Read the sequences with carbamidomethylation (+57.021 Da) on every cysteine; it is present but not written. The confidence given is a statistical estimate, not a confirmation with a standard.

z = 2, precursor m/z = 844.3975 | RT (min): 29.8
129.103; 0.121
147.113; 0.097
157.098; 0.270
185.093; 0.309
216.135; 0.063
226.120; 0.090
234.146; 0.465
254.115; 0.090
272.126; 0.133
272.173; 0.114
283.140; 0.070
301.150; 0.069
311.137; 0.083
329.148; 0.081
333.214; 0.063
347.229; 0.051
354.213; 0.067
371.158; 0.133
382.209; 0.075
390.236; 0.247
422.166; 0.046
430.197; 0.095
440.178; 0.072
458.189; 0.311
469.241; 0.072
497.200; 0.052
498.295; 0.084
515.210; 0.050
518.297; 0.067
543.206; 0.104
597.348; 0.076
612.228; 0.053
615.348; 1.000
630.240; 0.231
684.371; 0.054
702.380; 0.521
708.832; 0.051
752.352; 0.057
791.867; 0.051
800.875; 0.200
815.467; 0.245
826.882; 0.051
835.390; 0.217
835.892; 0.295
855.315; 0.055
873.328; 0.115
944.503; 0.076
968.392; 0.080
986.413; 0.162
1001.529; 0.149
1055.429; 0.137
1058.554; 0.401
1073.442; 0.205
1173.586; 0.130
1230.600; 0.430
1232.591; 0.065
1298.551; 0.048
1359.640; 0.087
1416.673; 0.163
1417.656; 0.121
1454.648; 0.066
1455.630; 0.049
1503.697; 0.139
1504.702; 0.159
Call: SPSGEGDGGELSPQGVSK
Match probability: 99%
Modified residues: none
Bonds covered: 17 of 17
Observed mass: 1686.780 Da
Residues whose order the peaks leave open: none
Fragment matches: y1 147.113; y2 234.146; y3 333.214; y4 390.236; y5 518.297; y6 615.348; y7 702.380; y8 815.467; y9 944.503; y10 1001.529; y11 1058.554; y12 1173.586; y13 1230.600; y14 1359.640; y15 1416.673; y15²⁺ 708.832; y16 1503.697; y16²⁺ 752.352; y17²⁺ 800.875; b2 185.093; b3 272.126; b4 329.148; b5 458.189; b6 515.210; b7 630.240; b10 873.328; b11 986.413; b12 1073.442; b14 1298.551; b16 1454.648; y1-H2O 129.103; y2-H2O 216.135; y7-H2O 684.371; y17-H2O²⁺ 791.867; b3-H2O 254.115; b4-H2O 311.137; b5-H2O 440.178; b6-H2O 497.200; b7-H2O 612.228; b10-H2O 855.315; b11-H2O 968.392; b12-H2O 1055.429; a2 157.098; a4 301.150; a5 430.197; parent-H2O²⁺ 835.390; parent-NH3²⁺ 835.892; int PQ 226.120; int PQG 283.140; int PSGE 371.158; int PQGV 382.209; int PQGVS 469.241; int PSGEGD 543.206; y16 iso1 1504.702

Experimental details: The sample material stems from Homo sapiens. The fragments were produced by HCD.